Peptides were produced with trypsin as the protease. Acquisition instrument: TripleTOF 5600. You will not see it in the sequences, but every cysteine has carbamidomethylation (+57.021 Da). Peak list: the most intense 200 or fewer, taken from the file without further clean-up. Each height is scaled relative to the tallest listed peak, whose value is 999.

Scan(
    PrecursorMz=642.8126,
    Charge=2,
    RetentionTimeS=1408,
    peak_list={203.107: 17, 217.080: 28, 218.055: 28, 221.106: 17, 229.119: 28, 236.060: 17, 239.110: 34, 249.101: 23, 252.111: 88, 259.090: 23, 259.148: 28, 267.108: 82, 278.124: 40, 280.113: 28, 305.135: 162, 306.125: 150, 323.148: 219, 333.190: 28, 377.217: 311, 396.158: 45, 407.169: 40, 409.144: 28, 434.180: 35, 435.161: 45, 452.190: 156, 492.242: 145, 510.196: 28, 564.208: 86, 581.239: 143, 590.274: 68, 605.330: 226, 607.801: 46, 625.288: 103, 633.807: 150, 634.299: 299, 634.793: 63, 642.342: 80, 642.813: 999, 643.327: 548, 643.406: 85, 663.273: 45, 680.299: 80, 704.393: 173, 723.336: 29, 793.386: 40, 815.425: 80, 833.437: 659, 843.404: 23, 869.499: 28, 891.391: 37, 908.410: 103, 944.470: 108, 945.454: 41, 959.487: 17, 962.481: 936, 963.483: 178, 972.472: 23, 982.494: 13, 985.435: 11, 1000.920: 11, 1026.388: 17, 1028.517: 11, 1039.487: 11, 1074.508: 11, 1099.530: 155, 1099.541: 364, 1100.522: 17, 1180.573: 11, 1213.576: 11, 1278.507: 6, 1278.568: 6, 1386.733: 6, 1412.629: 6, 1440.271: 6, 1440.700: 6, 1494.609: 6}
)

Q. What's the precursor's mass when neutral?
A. 1283.611 Da, which is the difference m/z − 1.00728 multiplied by 2.

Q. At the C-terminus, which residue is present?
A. Arginine (R).

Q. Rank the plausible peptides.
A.
  ANHEEVLDTTR	99%

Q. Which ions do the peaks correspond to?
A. prec(2+) 642.813; y8 962.481; y7 833.437; y9 1099.541; y3 377.217; prec-NH3(2+) 634.299; y5 605.330; b3 323.148; y8 iso1 963.483; y6 704.393; b3-H2O 305.135; b4 452.190; b3-NH3 306.125; prec-H2O(2+) 633.807; y4 492.242; b5 581.239; y8-H2O 944.470; b8 908.410; int. NH 252.111; b5-NH3 564.208; int. HE 267.108; y7-H2O 815.425; b6 680.299; b4-NH3 435.161; b6-NH3 663.273; y8-NH3 945.454; b7 793.386; b8-NH3 891.391; b4-H2O 434.180; int. EV 229.119; int. NHEE 510.196; y10 1213.576

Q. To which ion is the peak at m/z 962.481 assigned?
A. For m/z 962.481, the assignment is y8: the last 8 residues (EEVLDTTR), charge 1+.

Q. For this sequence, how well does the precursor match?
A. Against the calculated m/z of 642.8126, the error is 0.0 ppm.